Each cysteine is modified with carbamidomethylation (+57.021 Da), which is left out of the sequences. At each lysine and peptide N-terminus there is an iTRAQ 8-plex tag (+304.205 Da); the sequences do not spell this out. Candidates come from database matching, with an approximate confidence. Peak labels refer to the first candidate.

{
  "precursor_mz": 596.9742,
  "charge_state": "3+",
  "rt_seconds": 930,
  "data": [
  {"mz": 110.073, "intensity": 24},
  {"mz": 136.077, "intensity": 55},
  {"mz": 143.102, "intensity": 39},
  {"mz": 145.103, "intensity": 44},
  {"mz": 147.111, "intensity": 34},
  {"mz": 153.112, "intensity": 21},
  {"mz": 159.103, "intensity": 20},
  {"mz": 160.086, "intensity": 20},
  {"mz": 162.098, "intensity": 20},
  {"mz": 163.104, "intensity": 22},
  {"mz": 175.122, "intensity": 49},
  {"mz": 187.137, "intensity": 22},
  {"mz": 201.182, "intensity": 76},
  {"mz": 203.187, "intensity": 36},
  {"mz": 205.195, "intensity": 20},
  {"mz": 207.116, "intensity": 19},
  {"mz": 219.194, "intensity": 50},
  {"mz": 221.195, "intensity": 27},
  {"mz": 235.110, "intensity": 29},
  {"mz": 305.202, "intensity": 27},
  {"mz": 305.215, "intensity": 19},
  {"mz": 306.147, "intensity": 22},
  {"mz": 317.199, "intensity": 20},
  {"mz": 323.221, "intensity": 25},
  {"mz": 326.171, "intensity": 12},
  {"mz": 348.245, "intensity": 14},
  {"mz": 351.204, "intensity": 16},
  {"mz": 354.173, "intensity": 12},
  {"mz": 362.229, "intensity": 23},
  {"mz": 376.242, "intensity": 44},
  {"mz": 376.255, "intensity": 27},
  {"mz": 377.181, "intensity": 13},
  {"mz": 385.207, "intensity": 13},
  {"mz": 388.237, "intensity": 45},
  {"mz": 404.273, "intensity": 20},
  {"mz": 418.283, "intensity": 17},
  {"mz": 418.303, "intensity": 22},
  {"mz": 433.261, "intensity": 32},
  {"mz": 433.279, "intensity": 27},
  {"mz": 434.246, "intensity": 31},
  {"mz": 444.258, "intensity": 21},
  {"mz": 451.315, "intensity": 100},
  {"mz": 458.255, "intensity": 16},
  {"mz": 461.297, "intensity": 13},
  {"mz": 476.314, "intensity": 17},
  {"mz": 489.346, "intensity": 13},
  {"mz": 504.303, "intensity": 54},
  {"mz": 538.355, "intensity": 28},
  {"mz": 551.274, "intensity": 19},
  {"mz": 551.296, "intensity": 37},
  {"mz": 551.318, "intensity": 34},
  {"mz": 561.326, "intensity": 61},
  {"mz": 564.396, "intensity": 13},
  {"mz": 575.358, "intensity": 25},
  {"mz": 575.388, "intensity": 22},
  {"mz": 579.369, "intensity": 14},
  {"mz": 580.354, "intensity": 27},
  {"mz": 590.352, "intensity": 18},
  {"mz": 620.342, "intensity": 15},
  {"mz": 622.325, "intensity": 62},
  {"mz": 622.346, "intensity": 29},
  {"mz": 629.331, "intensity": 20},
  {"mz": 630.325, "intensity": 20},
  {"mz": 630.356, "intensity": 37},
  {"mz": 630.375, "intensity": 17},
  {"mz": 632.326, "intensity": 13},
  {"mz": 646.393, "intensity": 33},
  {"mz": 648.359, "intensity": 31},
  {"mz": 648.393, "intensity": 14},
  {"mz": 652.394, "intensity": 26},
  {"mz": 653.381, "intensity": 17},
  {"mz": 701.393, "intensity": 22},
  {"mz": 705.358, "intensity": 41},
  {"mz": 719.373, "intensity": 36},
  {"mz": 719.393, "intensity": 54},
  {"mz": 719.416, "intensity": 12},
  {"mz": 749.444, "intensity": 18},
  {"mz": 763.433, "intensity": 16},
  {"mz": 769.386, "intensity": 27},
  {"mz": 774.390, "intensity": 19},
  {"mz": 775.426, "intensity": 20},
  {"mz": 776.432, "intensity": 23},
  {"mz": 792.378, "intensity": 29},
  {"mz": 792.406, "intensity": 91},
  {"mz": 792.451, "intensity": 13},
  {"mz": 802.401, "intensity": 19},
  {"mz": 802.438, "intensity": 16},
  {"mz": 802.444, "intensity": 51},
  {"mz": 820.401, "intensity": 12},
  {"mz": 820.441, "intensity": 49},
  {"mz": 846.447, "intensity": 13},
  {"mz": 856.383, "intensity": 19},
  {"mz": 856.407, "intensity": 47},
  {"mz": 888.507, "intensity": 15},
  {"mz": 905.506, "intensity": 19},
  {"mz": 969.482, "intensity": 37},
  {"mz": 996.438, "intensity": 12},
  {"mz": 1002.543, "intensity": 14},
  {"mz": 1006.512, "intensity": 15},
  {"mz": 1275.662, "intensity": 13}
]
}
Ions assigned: y8-CH4SO at 792.406; y6 at 622.325; b4 at 561.326; immonium Y at 136.077; b3 at 504.303; b6 at 719.393; b7 at 820.441; y1 at 175.122; y8 at 856.407; y4 at 388.237; b5-H2O at 630.356; y5 at 551.296; y9 at 969.482; b5 at 648.359; b1 at 376.255; b2 at 433.279; b6-H2O at 701.393; int. AYA at 306.147; y3^2+ at 159.103; y3 at 317.199; tag ion at 305.215; a3 at 476.314; b7-H2O at 802.438; b9-H2O at 1002.543; a7 at 792.451; int. AYAA at 377.181
Top hit: AGAGSATLSM(+15.99)AYAAAR, 99%
Calculated mass: 1787.9143 Da
Matched intensity: 34%
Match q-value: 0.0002

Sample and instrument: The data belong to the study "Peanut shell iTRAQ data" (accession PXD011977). The sample was obtained from Arachis hypogaea. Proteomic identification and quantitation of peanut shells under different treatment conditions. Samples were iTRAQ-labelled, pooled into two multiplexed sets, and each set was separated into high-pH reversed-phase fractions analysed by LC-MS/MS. The proteins had been digested by trypsin. Data acquired on TripleTOF 5600.